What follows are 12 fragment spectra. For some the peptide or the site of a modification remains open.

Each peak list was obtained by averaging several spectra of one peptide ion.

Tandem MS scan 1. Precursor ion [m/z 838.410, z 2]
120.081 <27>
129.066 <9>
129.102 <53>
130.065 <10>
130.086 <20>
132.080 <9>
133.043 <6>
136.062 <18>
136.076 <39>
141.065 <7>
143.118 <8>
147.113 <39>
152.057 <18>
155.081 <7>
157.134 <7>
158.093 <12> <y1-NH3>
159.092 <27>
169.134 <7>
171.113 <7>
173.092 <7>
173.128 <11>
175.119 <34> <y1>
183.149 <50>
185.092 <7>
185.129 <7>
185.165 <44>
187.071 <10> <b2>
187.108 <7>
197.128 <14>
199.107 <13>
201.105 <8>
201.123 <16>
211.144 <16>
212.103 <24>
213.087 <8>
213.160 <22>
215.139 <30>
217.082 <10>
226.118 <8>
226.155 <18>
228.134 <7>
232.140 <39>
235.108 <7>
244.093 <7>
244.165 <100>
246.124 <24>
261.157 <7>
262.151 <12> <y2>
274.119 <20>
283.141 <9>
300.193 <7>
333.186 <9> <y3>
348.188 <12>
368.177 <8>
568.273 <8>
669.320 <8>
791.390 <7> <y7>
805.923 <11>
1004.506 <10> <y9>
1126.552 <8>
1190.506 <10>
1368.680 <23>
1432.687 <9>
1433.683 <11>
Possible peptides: {"GEVTGDINVEITDASR": "90%"}

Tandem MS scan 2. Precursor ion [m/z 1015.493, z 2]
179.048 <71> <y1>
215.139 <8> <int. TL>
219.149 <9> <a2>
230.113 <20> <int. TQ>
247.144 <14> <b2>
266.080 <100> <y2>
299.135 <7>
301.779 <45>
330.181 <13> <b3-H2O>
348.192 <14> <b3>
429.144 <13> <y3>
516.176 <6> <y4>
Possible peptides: {"FVTLEDTPLIGVTQSYSC(cam)": "90%"}

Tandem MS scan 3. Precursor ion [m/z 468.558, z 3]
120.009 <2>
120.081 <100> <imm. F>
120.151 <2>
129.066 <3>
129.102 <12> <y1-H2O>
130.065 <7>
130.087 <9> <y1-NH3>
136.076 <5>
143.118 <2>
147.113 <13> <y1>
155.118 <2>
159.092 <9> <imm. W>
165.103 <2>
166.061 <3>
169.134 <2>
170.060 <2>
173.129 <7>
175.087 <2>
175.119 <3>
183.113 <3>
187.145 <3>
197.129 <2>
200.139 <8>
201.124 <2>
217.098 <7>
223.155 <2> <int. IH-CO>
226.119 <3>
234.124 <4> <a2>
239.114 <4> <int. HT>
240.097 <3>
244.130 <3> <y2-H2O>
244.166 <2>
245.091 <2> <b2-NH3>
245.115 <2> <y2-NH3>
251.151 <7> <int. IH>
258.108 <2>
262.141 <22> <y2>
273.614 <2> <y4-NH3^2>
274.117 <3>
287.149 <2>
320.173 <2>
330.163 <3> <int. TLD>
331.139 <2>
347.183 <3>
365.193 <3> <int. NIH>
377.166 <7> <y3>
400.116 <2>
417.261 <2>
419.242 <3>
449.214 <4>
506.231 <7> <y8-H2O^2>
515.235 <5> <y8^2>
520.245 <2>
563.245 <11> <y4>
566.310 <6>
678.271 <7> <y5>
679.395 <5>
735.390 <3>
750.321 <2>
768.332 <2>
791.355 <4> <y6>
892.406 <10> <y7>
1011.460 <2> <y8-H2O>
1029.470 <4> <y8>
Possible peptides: {"FNIHTLDWDDK": "99%"}

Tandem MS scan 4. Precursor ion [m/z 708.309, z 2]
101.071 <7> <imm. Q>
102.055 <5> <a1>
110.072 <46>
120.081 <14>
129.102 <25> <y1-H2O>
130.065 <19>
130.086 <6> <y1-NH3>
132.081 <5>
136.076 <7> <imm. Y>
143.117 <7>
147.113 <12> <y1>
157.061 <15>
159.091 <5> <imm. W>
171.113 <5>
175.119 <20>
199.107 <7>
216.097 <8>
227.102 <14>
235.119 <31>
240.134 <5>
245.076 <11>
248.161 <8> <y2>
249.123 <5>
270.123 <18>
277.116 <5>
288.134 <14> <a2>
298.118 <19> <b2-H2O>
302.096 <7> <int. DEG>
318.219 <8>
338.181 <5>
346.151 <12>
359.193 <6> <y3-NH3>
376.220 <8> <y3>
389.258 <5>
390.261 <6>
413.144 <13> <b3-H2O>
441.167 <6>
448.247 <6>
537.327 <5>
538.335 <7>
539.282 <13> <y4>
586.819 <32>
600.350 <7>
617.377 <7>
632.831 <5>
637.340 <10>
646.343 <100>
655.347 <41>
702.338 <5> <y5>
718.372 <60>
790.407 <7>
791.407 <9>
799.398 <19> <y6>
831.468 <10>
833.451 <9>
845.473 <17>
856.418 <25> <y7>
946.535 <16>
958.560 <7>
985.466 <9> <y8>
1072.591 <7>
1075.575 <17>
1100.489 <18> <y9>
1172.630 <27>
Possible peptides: {"EWDEGPYYQTK": "99%"}

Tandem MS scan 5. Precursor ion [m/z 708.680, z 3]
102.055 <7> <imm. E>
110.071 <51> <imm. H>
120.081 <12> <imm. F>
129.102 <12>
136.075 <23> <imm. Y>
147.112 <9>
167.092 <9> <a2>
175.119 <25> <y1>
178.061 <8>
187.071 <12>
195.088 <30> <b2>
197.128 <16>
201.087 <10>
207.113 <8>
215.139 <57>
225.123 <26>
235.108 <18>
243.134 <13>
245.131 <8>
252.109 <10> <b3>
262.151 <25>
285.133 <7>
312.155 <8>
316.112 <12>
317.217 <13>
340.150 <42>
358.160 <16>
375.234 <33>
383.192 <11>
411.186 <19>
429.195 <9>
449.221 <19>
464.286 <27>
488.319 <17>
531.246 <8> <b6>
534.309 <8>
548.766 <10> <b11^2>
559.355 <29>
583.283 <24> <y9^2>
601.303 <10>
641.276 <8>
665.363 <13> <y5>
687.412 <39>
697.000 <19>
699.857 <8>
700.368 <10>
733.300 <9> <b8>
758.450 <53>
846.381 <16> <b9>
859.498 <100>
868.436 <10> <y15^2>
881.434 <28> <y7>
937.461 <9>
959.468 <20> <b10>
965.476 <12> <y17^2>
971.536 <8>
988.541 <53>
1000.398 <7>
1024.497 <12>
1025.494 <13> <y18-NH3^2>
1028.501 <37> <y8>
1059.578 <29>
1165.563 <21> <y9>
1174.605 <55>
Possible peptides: {"GHGHAASDIIHFTDYVVER": "99%"}

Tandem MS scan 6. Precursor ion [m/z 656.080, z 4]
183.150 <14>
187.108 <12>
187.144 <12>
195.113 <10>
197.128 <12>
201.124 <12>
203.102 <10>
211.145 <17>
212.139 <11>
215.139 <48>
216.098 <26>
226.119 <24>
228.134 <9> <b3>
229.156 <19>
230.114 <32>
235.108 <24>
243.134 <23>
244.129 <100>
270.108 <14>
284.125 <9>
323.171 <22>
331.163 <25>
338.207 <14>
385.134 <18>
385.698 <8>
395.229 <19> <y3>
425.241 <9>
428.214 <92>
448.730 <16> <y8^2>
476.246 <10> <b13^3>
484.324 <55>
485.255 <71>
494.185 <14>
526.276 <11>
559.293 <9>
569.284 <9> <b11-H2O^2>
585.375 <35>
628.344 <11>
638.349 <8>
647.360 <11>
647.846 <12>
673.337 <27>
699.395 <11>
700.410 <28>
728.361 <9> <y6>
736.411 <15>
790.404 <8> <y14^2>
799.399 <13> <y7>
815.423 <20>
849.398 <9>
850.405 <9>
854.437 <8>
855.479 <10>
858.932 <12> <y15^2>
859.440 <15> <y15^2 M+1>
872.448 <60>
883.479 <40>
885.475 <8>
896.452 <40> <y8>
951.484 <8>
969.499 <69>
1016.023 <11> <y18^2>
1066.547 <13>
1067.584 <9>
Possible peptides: {"GGIDFTSNLHLDREAVPAGFETFK": "90%"}

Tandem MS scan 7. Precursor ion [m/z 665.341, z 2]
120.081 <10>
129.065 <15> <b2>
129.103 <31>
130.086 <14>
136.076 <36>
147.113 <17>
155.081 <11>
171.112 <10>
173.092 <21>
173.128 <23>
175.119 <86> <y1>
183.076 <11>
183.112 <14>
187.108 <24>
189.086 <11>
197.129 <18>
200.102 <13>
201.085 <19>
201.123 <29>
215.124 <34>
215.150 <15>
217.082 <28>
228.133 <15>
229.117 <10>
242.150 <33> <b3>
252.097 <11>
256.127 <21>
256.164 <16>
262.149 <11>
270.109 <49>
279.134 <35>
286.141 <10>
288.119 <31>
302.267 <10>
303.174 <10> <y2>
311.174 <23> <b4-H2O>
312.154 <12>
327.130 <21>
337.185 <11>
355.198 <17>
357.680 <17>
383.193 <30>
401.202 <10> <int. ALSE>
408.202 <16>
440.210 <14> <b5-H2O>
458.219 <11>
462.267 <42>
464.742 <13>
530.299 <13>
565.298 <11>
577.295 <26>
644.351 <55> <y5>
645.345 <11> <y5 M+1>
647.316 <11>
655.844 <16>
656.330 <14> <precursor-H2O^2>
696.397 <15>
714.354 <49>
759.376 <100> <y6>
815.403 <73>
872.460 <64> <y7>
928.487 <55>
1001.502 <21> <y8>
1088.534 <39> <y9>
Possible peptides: {"GALSEIN(deam)NNLQR": "80%", "GALSEINN(deam)NLQR": "15%"}
Localization is not certain.

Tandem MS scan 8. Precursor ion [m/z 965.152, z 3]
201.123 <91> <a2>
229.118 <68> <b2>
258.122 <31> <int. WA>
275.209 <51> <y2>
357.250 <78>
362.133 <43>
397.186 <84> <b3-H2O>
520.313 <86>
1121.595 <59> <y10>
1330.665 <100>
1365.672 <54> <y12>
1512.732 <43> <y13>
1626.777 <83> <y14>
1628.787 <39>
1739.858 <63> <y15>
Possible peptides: {"EVWANGGEVLVLNFEDGC(cam)STTNIIKK": "90%"}

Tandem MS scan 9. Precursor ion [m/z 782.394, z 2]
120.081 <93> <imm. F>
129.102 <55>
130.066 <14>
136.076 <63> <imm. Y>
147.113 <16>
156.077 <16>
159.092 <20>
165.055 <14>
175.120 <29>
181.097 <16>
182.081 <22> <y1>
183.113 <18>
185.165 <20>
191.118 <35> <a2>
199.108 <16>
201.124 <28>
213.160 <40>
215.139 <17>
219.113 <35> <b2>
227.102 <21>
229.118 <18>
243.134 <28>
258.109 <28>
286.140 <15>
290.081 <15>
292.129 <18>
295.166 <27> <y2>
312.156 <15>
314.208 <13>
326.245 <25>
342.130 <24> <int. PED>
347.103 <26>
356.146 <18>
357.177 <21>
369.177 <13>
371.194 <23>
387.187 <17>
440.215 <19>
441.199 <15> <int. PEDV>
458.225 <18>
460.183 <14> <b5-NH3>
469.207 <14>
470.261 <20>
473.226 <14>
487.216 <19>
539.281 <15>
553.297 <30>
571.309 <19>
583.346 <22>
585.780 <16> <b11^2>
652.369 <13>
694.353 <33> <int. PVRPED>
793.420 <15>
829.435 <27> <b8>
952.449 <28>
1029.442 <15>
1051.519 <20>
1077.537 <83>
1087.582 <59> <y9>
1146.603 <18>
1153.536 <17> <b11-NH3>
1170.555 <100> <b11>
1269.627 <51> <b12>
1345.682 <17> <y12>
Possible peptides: {"FASGNPVRPEDVIY": "90%"}

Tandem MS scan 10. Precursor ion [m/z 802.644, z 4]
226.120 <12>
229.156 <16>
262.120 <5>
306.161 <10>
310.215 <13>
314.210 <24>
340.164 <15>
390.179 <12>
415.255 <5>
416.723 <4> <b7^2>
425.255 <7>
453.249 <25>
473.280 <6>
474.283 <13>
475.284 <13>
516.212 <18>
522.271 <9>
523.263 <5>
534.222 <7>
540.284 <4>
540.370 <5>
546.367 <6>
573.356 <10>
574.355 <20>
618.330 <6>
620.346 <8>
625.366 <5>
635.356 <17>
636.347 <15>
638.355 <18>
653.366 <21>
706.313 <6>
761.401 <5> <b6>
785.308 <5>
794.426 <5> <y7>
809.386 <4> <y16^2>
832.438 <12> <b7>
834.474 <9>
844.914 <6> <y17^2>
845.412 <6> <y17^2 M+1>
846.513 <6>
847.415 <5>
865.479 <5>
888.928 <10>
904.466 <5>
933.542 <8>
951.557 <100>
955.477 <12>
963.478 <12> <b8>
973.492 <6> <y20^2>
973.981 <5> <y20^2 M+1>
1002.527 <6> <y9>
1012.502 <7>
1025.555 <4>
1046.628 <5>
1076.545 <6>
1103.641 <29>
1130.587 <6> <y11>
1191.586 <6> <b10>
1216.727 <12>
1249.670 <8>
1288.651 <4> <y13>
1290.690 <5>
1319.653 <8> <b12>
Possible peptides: {"FRSIEQAMLDAGLSAEEASAGAHAAMINFAK": "90%"}

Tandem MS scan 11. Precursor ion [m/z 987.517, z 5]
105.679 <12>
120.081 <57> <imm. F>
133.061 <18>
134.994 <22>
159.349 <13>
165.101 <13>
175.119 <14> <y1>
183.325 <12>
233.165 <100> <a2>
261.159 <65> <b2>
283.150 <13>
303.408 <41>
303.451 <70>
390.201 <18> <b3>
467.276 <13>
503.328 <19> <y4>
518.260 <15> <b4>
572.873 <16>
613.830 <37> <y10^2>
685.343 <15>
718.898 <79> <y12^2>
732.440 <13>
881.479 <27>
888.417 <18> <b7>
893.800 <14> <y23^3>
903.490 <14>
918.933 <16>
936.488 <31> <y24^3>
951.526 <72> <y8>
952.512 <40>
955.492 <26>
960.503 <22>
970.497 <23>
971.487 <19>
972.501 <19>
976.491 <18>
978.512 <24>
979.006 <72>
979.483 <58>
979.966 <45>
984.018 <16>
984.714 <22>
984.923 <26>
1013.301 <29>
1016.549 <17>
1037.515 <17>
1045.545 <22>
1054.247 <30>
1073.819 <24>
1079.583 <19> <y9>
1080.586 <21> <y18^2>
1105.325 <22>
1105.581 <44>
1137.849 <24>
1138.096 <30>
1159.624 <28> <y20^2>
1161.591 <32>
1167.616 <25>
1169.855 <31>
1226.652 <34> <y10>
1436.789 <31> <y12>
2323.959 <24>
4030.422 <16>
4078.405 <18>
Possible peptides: {"FLEQQNQVLQTKWELLQQM(ox)N(deam)VGTRPIN(deam)LEPIFQGYIDSLKR": "75%", "FLEQQN(deam)QVLQTKWELLQQM(ox)NVGTRPIN(deam)LEPIFQGYIDSLKR": "10%"}
Localization is not certain.

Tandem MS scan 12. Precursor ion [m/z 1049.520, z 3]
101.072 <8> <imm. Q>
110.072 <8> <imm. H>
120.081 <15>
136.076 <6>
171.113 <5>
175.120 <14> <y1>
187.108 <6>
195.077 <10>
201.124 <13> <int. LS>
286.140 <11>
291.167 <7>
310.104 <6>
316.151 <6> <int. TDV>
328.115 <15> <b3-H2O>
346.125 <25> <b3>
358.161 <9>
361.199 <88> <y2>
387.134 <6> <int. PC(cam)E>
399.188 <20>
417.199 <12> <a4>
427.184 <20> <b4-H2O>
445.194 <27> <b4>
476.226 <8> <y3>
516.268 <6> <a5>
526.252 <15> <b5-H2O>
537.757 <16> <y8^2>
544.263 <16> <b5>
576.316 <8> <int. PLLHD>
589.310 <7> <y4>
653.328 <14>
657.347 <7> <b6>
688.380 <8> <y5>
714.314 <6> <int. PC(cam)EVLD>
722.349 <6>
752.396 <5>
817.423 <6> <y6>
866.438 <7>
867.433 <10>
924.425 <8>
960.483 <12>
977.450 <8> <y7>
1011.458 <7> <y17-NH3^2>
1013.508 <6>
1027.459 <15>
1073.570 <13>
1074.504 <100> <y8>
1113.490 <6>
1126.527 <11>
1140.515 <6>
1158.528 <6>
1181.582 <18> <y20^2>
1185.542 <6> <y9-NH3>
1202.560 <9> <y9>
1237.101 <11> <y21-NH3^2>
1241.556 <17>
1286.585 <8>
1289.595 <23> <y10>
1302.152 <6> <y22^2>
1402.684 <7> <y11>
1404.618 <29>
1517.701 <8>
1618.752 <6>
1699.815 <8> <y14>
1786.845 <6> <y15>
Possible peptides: {"ETDVVLQPLLHDSPAELSQPC(cam)EVLDWR": "99%"}

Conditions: The analysed material came from Escherichia coli. The spectra were recorded with HCD fragmentation.